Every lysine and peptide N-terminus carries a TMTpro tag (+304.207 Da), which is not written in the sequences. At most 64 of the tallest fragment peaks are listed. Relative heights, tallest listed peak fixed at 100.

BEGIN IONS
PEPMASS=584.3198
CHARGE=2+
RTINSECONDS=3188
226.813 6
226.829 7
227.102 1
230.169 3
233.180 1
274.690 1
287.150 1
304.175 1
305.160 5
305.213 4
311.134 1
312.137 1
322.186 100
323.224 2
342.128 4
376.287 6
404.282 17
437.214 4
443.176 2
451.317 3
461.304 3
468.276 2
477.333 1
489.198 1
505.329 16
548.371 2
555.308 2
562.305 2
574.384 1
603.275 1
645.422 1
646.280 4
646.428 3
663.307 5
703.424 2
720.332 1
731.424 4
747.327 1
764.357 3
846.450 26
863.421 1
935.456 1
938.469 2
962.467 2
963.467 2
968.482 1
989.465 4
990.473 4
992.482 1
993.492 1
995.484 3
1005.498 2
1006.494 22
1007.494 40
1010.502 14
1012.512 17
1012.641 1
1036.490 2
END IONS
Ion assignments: 322.186 y2 +FR, 437.214 y3 +D, 663.307 y5 +PE, 764.357 y6 +T, 404.282 b1 +V, 505.329 b2 +T, 731.424 b4 +PE, 846.450 b5 +D, 304.175 y2-18, 305.160 y2-17, 646.280 y5-17, 747.327 y6-17, 376.287 a1, 477.333 a2, 574.384 a3, 703.424 a4, 227.102 internal PE, 342.128 internal PED, 443.176 internal TPED, 489.198 internal PEDF, 305.213 whole tag
Candidates, best first: {"VTPEDFR": 0.75}
Observed mass: 1166.625 Da

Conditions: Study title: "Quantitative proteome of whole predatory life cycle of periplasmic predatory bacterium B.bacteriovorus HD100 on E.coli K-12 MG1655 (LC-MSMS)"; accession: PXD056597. The sample was prepared from Bdellovibrio bacteriovorus HD100. Conditions of this sample: strain: HD100 and K-12 MG1655; material: cell pellet; genotype: wild type; medium: Ca/HEPES buffer. Digested with trypsin. Instrument for these spectra: Orbitrap Fusion Lumos.